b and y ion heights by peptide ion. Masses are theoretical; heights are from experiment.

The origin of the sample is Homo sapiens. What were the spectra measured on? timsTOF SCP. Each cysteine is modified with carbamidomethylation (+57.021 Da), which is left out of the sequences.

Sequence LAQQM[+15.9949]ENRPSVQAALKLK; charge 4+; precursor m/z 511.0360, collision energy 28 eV
260.197   89% y2, 313.187   49% b3, 322.229   100% y6 2+, 386.258   60% y7 2+, 388.292   35% y3
441.246   55% b4, 494.237   62% b8 2+, 501.376   94% y4, 527.835   54% y10 2+, 572.413   56% y5
605.885   55% y11 2+, 635.814   56% b11 2+, 643.450   43% y6, 662.907   51% y12 2+, 735.362   68% b13 2+
771.509   38% y7, 800.946   59% y14 2+, 831.367   46% b7, 864.975   53% y15 2+, 891.470   48% b16 2+

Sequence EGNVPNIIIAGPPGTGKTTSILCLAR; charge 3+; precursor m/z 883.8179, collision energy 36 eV
301.114   100% b3, 373.223   12% y6 2+, 400.183   71% b4, 497.235   20% b5, 519.271   15% y4
611.278   9% b6, 632.355   14% y5, 660.869   10% y12 2+, 724.362   29% b7, 737.906   23% y14 2+
745.439   8% y6, 786.432   29% y15 2+, 814.943   22% y16 2+, 832.471   8% y7, 837.446   9% b8
850.462   21% y17 2+, 907.004   21% y18 2+, 933.519   13% y8, 950.531   11% b9, 963.546   18% y19 2+
1020.088   18% y20 2+, 1021.568   6% b10, 1034.566   8% y9, 1077.109   16% y21 2+, 1078.589   9% b11
1125.636   18% y22 2+, 1162.661   4% y10

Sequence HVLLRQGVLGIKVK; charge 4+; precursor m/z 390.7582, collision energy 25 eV
237.135   20% b2, 246.181   41% y2, 329.237   54% y6 2+, 350.219   79% b3, 374.235   63% b6 2+
374.276   42% y3, 402.746   100% b7 2+, 452.280   36% b8 2+, 487.360   39% y4, 544.382   21% y5
804.484   7% b7, 1073.658   19% b10

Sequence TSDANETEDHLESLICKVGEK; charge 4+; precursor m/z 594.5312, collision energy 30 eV
304.114   100% b3, 333.177   100% y3, 375.151   42% b4, 417.231   86% y7 2+, 432.245   62% y4
489.194   26% b5, 560.340   40% y5, 720.371   30% y6, 833.455   34% y7, 879.441   77% y15 2+
943.962   64% y16 2+, 1000.983   71% y17 2+, 1162.614   31% y10

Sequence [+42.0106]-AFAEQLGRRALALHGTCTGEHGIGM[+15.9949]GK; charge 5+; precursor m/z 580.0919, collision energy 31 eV
571.807   56% b10 2+, 578.297   9% y6, 581.753   100% y11 2+, 702.346   30% b6, 991.488   62% y19 2+

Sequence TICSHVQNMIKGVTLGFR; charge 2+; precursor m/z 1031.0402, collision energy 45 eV
322.187   61% y2, 375.170   58% b3, 462.202   28% b4, 599.261   59% b5, 698.329   27% b6
749.430   100% y7, 826.388   13% b7

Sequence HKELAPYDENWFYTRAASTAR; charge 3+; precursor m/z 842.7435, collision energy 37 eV
266.161   79% b2, 395.204   36% b3, 498.765   100% y9 2+, 505.273   41% y5, 508.288   24% b4
579.325   81% b5, 599.280   54% b10 2+, 676.378   66% b6, 844.395   60% y14 2+, 954.468   8% b8
974.453   34% y16 2+, 975.960   35% b15 2+, 1009.971   47% y17 2+, 1131.035   50% y19 2+

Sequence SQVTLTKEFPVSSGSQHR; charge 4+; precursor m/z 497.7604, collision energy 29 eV
264.138   82% y4 2+, 312.178   47% y2, 315.166   38% b3, 379.681   70% y7 2+, 416.214   56% b4
440.236   40% y3, 444.245   100% b8 2+, 477.741   39% y9 2+, 527.268   53% y4, 529.298   61% b5
551.275   33% y10 2+, 566.306   64% b10 2+, 584.290   46% y5, 630.346   35% b6, 671.322   33% y6
730.368   53% y13 2+, 731.383   19% b14 2+, 758.354   43% y7, 758.441   78% b7, 857.422   37% y8
954.475   17% y9

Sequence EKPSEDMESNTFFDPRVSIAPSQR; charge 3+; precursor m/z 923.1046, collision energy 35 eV
258.145   36% b2, 303.178   6% y2, 355.198   27% b3, 555.823   100% y10 2+, 558.299   37% y5
571.272   27% b5, 613.336   33% y11 2+, 911.466   47% y16 2+, 946.382   23% b8, 1110.638   12% y10
1395.573   16% b12

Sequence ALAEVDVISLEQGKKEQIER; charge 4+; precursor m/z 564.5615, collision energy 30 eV
484.277   100% b5, 545.304   39% y4, 558.312   32% y9 2+, 599.304   40% b6, 622.833   53% y10 2+
674.347   20% y5, 722.891   57% y12 2+, 779.433   35% y13 2+, 828.968   34% y14 2+, 936.015   7% y16 2+
987.558   16% y8

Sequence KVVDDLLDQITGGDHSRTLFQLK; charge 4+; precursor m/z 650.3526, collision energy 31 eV
260.197   29% y2, 327.239   10% b3, 388.255   26% y3, 392.234   18% b7 2+, 442.266   27% b4
449.748   62% b8 2+, 453.282   47% y7 2+, 513.777   15% b9 2+, 535.324   24% y4, 557.293   37% b5
565.327   42% y9 2+, 570.319   10% b10 2+, 620.843   31% b11 2+, 651.352   37% y11 2+, 670.377   32% b6
679.862   100% y12 2+, 730.386   46% y13 2+, 783.461   54% b7, 786.928   26% y14 2+, 850.958   36% y15 2+
898.488   19% b8, 908.471   10% y16 2+, 1026.547   20% b9, 1129.648   28% y9

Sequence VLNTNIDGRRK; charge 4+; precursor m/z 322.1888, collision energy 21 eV
316.185   100% y5 2+, 327.203   66% b3, 372.727   24% y6 2+, 516.336   29% y4, 537.294   66% y9 2+
655.377   8% b6

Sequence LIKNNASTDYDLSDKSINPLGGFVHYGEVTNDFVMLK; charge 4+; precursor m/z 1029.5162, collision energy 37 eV
260.197   100% y2, 355.270   23% b3, 391.237   21% y3, 469.313   29% b4, 490.306   49% y4
583.356   10% b5, 654.393   57% b6, 775.870   69% b14 2+, 967.492   23% y8, 1062.035   49% y19 2+
1252.624   47% y11

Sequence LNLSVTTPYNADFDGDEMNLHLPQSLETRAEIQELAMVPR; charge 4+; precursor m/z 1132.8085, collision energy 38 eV
228.134   100% b2, 272.172   56% y2, 341.218   37% b3, 428.250   30% b4, 527.319   63% b5
593.318   22% y10 2+, 628.366   67% b6, 729.414   36% b7, 1034.546   55% y18 2+